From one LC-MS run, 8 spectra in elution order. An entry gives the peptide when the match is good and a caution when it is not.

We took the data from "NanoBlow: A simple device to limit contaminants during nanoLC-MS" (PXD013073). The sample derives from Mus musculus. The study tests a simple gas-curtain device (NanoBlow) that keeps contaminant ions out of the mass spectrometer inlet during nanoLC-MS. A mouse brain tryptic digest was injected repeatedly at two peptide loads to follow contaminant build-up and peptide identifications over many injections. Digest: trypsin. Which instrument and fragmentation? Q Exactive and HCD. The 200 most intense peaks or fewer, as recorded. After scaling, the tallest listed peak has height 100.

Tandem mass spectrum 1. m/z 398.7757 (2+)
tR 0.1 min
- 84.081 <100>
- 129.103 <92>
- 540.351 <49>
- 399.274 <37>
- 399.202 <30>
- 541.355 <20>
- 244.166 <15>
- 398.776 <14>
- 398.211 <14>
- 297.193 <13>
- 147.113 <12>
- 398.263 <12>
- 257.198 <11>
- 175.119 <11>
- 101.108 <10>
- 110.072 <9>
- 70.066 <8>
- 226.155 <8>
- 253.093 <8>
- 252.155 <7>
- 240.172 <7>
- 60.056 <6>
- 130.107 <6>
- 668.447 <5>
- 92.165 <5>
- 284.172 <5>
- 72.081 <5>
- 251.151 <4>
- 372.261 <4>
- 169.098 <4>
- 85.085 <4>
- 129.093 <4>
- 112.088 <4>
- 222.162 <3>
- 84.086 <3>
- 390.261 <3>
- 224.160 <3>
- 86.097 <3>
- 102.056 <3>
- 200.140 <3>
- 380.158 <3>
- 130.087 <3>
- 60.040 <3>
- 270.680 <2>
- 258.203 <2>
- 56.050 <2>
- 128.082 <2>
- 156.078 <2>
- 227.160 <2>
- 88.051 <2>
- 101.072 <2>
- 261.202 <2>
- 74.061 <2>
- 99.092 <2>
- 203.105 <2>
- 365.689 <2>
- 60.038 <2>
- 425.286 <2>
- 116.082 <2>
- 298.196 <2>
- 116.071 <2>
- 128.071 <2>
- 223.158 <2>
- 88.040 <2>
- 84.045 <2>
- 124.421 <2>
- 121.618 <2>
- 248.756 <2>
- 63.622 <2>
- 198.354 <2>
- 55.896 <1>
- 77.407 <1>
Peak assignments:
y1+ +K 147.113
y2+ +P 244.166
y3+ +K 372.261
y5+ +PA 540.351
y5++ 270.680
y6+ +K 668.447
b2+ +KK 257.198
b4+ +PA 425.286
y1-H2O+ 129.103
y1-NH3+ 130.087
y2-H2O+ 226.155
b2-NH3+ 240.172
a1+ 101.108
precursor-NH3++ 390.261
precursor++ 398.776
internal-KPA 297.193
P immonium 70.066
K-NH3 immonium 84.081
K-NH3 immonium iso1 85.085
y1-H2O+ iso1 130.107
y2-H2O+ iso1 227.160
b2+ iso1 258.203
internal-KPA iso1 298.196
y5+ iso1 541.355
Top hit: KKPAKPK
Confidence: 0.98
Calculated mass: 795.5331 Da
Cleavages seen: 5 of 6
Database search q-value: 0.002
Precursor neutral mass: 795.537 Da
Order not shown by the fragments: P3-A4

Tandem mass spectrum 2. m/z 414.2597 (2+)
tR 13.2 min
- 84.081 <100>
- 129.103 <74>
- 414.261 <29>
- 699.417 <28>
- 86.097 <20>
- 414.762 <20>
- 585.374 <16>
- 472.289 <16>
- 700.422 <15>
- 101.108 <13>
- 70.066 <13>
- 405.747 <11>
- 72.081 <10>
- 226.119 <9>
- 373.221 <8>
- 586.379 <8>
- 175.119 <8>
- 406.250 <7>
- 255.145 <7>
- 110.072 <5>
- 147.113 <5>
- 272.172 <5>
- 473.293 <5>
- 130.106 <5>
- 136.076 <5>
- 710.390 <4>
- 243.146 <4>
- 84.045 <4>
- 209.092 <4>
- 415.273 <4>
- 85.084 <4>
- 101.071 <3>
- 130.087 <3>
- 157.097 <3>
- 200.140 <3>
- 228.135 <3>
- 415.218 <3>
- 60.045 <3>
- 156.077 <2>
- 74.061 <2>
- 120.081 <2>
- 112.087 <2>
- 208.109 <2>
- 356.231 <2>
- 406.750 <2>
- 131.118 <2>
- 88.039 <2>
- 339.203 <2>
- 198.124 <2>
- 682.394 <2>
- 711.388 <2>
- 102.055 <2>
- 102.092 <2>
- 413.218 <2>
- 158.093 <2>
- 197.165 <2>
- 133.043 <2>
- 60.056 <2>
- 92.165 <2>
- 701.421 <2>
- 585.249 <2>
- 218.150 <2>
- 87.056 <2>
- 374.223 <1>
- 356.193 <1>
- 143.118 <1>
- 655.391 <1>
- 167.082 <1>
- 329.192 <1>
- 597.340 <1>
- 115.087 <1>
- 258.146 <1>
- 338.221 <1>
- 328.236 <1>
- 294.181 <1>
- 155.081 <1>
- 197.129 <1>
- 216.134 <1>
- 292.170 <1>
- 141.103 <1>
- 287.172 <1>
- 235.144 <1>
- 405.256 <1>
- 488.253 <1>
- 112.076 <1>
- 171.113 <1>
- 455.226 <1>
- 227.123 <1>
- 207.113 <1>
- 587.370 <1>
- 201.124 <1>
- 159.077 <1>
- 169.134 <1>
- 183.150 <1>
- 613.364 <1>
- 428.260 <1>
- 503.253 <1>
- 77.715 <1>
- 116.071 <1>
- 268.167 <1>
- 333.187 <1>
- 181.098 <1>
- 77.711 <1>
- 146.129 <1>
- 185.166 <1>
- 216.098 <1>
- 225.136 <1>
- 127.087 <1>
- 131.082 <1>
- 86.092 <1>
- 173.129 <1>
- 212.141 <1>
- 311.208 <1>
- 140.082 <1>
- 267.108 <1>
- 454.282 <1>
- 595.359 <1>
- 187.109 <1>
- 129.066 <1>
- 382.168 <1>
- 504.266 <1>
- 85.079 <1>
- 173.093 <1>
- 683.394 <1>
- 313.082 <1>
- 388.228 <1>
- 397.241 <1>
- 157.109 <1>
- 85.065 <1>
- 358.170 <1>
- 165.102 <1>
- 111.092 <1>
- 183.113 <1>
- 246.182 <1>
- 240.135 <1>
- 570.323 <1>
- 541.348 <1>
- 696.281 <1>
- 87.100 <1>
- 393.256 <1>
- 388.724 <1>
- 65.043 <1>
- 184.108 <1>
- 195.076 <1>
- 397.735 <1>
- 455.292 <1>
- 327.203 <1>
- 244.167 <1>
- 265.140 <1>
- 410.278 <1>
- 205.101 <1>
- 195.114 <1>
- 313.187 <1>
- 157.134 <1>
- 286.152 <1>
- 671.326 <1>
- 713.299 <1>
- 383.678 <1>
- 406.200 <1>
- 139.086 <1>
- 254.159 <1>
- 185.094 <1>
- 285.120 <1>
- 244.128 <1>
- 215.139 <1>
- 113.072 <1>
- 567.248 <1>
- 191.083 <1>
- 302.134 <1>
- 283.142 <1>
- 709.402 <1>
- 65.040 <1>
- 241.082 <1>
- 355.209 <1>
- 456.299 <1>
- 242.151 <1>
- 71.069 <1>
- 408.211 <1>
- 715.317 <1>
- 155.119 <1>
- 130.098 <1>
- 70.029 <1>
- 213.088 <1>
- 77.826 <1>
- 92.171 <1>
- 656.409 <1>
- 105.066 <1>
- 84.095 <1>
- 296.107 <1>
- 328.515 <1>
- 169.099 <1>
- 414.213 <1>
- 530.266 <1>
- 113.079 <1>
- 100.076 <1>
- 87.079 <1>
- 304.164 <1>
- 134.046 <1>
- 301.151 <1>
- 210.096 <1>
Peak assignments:
y1+ +R 175.119
y2+ +P 272.172
y3+ +T 373.221
y4+ +V 472.289
y5+ +I 585.374
y6+ +N 699.417
b2+ +KN 243.146
b3+ +I 356.231
b6++ +VTP 327.203
y1-H2O+ 157.109
y1-NH3+ 158.093
y2-NH3+ 255.145
y3-H2O+ 355.209
y3-NH3+ 356.193
y4-H2O+ 454.282
y4-NH3++ 228.135
y6-NH3+ 682.394
b2-H2O+ 225.136
b2-NH3+ 226.119
b3-H2O+ 338.221
b3-NH3+ 339.203
a1+ 101.108
a3+ 328.236
precursor-H2O++ 405.256
precursor-NH3++ 405.747
precursor++ 414.261
P immonium 70.066
V immonium 72.081
T immonium 74.061
K-NH3 immonium 84.081
L/I immonium 86.097
N immonium 87.056
R-NH3 immonium 112.087
P immonium iso1 71.069
L/I immonium iso1 87.100
b2-NH3+ iso1 227.123
y3+ iso1 374.223
precursor-NH3++ iso1 406.250
precursor-NH3++ iso2 406.750
precursor++ iso1 414.762
y4+ iso1 473.293
y5+ iso1 586.379
y6-NH3+ iso1 683.394
y6+ iso1 700.422
y6+ iso2 701.421
Top hit: KNIVTPR
Confidence: 0.99
Calculated mass: 826.5025 Da
Cleavages seen: 6 of 6
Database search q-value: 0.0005
Precursor neutral mass: 826.505 Da
Order not shown by the fragments: none

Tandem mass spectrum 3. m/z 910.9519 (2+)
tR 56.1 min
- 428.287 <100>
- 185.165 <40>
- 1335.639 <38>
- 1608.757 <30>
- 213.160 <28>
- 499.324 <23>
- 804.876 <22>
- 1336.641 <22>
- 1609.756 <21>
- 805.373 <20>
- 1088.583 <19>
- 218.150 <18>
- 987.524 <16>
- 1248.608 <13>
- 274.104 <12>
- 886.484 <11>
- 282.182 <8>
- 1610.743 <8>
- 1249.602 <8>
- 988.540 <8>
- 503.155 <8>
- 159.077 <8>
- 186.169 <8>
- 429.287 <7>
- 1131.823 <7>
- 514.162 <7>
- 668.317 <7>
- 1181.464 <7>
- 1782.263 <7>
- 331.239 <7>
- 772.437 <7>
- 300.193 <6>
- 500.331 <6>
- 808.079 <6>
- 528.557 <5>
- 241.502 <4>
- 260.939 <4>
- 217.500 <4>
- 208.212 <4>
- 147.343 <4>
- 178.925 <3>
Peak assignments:
y2+ +AK 218.150
y3+ +I 331.239
b2+ +AS 159.077
b3+ +D 274.104
Top hit: ASDC[+57.0215]GPAPYRPRC[+57.0215]IAK via the M+2 peak
Confidence: 0.60
Precursor neutral mass: 1819.889 Da (M+2 peak)

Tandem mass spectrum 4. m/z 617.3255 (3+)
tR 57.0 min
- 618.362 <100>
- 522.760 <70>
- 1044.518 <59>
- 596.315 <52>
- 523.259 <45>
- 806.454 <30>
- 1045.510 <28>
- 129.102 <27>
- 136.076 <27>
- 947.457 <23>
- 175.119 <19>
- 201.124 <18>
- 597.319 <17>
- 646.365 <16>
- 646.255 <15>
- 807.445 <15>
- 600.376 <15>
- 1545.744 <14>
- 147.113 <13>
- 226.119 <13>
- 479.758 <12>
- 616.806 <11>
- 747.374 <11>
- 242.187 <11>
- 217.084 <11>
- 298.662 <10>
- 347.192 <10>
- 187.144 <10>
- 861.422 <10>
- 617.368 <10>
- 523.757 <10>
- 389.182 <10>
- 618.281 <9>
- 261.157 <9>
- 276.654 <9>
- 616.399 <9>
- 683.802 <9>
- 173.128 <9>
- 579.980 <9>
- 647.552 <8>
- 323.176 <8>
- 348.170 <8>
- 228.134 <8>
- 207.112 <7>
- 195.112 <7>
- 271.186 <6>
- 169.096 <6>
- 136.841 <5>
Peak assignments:
y1+ +R 175.119
y8+ 947.457
y9+ +P 1044.518
y9++ 522.760
b6+ 596.315
b6++ 298.662
b7++ +P 347.192
b8+ +L 806.454
internal-PA 169.096
internal-PP 195.112
internal-PQ 226.119
y9++ iso1 523.259
y9++ iso2 523.757
b6+ iso1 597.319
Top hit: KPAQGNPLPPQIFN[+0.9840]GDR
Confidence: 0.80
Competing matches: KPAQGNPLPPQ[+0.9840]IFNGDR 0.10
The peaks do not settle the modification site.
Precursor neutral mass: 1848.955 Da

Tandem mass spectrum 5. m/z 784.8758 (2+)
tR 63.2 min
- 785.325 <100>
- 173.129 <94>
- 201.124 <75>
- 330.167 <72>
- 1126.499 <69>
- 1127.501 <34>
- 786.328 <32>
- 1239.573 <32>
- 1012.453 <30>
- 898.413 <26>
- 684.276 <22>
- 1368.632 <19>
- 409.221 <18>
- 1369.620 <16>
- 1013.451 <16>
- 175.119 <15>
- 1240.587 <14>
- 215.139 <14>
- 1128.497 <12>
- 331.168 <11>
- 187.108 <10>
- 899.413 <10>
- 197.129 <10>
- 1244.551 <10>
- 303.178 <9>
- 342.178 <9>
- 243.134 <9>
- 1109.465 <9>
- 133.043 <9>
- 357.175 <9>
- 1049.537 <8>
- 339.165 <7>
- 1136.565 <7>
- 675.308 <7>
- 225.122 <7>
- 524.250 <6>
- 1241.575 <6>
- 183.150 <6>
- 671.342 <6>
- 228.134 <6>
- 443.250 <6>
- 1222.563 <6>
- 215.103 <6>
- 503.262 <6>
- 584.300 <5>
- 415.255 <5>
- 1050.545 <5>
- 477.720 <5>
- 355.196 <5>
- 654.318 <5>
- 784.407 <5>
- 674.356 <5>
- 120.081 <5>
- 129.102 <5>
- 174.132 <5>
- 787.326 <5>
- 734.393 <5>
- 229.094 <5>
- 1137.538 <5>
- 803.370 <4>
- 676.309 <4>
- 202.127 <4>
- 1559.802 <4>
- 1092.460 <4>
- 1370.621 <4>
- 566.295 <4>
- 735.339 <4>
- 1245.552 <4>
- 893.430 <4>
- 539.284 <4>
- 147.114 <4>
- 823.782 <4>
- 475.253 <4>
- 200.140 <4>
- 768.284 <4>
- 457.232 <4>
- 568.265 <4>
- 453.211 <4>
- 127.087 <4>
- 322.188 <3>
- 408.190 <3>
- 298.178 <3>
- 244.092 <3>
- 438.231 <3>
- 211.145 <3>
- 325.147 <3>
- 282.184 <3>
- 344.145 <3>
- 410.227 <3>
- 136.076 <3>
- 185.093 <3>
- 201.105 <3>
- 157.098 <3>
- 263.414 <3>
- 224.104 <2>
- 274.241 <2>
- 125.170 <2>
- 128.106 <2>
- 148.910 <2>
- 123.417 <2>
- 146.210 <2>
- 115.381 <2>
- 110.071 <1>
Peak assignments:
y1+ +R 175.119
y2+ +F 322.188
y3+ +S 409.221
y4+ +D 524.250
y5+ +C[+57.0215] 684.276
y7+ +IT 898.413
y8+ +N 1012.453
y9+ +N 1126.499
y10+ +I 1239.573
y11+ +E 1368.632
b2+ +SI 201.124
b3+ +E 330.167
b4+ +I 443.250
b6+ +NN 671.342
y9-NH3+ 1109.465
y10-NH3+ 1222.563
b5-H2O+ 539.284
b6-NH3+ 654.318
a2+ 173.129
a4+ 415.255
internal-IT-H2O 197.129
internal-IN-CO 200.140
internal-IT 215.139
internal-IE-H2O 225.122
internal-IN 228.134
internal-NN 229.094
internal-IE 243.134
internal-EIN-H2O 339.165
internal-INN 342.178
internal-EIN 357.175
F immonium 120.081
C(cam) immonium 133.043
a2+ iso1 174.132
b2+ iso1 202.127
b3+ iso1 331.168
y3+ iso1 410.227
y7+ iso1 899.413
y8+ iso1 1013.451
y9+ iso1 1127.501
y9+ iso2 1128.497
Top hit: SIEINNITC[+57.0215]DSFR
Confidence: 0.99
Calculated mass: 1567.7301 Da
Cleavages seen: 10 of 12
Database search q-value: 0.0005
Precursor neutral mass: 1567.737 Da
Order not shown by the fragments: S1-I2, I7-T8

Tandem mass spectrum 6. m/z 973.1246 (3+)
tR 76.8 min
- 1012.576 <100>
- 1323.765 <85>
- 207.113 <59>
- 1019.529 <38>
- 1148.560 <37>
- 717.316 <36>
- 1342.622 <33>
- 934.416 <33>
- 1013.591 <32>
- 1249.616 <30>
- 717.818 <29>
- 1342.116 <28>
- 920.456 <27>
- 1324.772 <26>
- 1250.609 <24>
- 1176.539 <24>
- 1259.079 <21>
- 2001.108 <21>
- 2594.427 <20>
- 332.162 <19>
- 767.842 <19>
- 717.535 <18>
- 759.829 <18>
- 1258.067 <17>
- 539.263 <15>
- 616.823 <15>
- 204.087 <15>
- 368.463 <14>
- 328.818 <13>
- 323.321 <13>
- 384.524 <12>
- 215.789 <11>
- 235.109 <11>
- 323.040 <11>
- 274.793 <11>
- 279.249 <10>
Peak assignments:
y8+ 920.456
y9+ +V 1019.529
y10+ +E 1148.560
y11+ +T 1249.616
y20++ 1176.539
y21++ +Y 1258.067
y23++ +PA 1342.116
b2+ +SF 235.109
b3+ +P 332.162
a2+ 207.113
y11+ iso1 1250.609
y23++ iso1 1342.622
Top hit: SFPAYYTSHVQ[+0.9840]EEQTEVEETIEATK
Confidence: 0.50
Competing matches: SFPAYYTSHVQEEQ[+0.9840]TEVEETIEATK 0.30
The peaks do not settle the modification site.
Precursor neutral mass: 2916.352 Da

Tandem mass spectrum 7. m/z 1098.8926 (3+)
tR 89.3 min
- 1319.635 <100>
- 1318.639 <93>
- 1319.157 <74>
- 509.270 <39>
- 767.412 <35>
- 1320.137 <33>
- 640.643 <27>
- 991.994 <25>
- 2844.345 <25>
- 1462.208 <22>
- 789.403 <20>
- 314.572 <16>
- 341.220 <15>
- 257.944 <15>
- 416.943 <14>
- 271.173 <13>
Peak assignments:
b23++ 1318.639
b25+ +AH 2844.345
Top hit: NHGVLHTSVVLLTEMC[+57.0215]ERSPDM[+15.9949]LAHFRK via the M+1 peak
Confidence: 0.25
Competing matches: NHGVLHTSVVLLTEM[+15.9949]C[+57.0215]ERSPDMLAHFRK via the M+1 peak 0.25
The peaks do not settle the modification site.
Precursor neutral mass: 3293.656 Da (M+1 peak)

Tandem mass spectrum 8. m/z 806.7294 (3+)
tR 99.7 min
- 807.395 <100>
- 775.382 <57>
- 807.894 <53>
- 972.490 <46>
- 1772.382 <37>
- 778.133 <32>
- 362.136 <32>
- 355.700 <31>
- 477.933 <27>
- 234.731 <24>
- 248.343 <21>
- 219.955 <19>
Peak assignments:
y7+ 775.382
y18++ 972.490
Top hit: EN[+0.9840]KTGRLSDM[+15.9949]IVSGHPIDSESK via the M+1 peak
Confidence: 0.45
Competing matches: ENKTGRLSDM[+15.9949]IVSGHPIDSESK via the M+2 peak 0.15
Deamidation and a 13C precursor both add about 1 Da.
Precursor neutral mass: 2417.166 Da (M+1 peak)